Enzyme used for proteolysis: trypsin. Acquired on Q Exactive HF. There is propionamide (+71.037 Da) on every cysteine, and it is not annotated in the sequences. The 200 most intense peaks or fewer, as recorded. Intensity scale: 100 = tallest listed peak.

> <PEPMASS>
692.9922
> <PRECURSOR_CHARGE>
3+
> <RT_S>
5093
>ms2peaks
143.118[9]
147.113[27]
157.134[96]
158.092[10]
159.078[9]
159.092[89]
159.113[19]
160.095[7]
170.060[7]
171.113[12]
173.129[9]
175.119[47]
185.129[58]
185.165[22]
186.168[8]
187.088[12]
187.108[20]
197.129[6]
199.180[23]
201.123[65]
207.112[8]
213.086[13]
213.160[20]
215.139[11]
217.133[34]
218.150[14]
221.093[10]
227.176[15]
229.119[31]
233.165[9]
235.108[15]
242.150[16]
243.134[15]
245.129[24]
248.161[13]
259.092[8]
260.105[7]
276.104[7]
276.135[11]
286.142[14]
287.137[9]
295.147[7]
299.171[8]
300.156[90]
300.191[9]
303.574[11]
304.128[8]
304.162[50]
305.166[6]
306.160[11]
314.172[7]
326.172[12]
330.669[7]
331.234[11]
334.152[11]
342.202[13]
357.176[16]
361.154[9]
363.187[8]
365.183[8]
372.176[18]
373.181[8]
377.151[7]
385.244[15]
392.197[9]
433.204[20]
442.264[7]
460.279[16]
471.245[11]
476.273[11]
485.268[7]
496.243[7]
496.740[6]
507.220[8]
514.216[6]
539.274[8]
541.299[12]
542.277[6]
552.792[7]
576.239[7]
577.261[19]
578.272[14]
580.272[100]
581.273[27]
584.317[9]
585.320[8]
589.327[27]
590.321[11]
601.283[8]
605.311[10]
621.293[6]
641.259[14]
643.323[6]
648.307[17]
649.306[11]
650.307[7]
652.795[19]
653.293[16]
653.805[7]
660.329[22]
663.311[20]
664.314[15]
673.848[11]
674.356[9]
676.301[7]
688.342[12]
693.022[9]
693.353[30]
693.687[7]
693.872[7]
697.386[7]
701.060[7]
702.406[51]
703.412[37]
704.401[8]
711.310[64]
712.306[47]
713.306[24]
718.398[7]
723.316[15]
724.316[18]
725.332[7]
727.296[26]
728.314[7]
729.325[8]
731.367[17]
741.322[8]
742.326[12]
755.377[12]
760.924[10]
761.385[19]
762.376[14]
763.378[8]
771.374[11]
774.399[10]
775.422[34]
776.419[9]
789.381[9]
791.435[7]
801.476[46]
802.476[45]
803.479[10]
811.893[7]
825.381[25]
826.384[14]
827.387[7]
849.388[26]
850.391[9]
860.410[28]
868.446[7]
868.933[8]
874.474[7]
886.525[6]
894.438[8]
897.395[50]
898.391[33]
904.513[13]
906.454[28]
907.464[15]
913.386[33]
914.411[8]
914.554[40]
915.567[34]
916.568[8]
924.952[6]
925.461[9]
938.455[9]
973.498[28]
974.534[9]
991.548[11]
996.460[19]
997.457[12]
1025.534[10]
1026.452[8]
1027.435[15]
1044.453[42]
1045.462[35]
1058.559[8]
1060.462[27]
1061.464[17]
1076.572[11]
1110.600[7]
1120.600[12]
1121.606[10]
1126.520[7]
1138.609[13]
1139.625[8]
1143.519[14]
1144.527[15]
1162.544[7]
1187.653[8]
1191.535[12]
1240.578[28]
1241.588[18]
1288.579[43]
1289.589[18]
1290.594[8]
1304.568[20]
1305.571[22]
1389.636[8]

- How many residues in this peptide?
  17 amino acid residues.

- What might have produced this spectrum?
  1) ALDIGAM(ox)TPFFWMFEER - 95%

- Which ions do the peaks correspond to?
  157.13 a(2), 158.09 y(1)-NH3, 159.09 imm(W), 160.10 imm(W) M+1, 175.12 y(1), 185.13 b(2), 242.15 IGA internal, 286.14 DIG internal, 287.14 y(2)-NH3, 300.16 b(3), 304.16 y(2), 305.17 y(2) M+1, 342.20 LDI internal, 357.18 DIGA internal, 377.15 GAM(ox)T internal, 392.20 PFF internal, 433.20 y(3), 514.22 y(7)-NH3++, 541.30 b(6), 580.27 y(4), 581.27 y(4) M+1, 711.31 y(5), 761.39 a(8), 771.37 b(8)-H2O, 789.38 b(8), 897.40 y(6), 898.39 y(6) M+1, 1026.45 y(7)-H2O, 1027.44 y(7)-NH3, 1044.45 y(7), 1045.46 y(7) M+1, 1191.54 y(8), 1288.58 y(9), 1289.59 y(9) M+1, 1290.59 y(9) M+2, 1389.64 y(10)

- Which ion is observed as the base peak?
  The m/z 580.272 peak is y(4), meaning the last 4 residues (FEER), charge 1+.

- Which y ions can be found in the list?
  y1, y2, y3, y4, y5, y6, y7, y8, y9 and y10.